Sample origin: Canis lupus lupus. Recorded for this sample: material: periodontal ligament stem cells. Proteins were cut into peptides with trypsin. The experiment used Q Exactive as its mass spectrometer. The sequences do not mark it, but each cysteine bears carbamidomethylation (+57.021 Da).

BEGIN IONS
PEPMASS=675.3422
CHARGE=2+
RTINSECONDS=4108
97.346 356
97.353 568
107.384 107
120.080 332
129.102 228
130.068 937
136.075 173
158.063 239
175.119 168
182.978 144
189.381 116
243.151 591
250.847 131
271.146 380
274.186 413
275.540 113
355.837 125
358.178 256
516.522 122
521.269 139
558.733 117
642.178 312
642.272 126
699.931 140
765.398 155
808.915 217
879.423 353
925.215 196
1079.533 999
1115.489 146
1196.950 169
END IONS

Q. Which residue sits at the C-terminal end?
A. Residue: arginine (R).

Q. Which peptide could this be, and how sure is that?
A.
1. (+26)-MLSLDFLDDVR (85%)

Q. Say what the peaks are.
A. {"y1+": 175.119, "y2+": 274.186, "y7+": 879.423, "y9+": 1079.533, "b1+": 158.063, "b2+": 271.146, "b3+": 358.178, "a1+": 130.068, "a2+": 243.151, "F immonium": 120.080}

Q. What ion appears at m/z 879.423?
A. That's y7+ at m/z 879.423, in other words the last 7 residues (DFLDDVR), charge 1+.

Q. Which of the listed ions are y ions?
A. y1, y2, y7 and y9.

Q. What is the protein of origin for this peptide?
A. Signal peptidase complex catalytic subunit SEC11A (SEC11A, P67811), residues 1 to 11.

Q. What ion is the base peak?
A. m/z 1079.533 = y9+; the last 9 residues (SLDFLDDVR), charge 1+.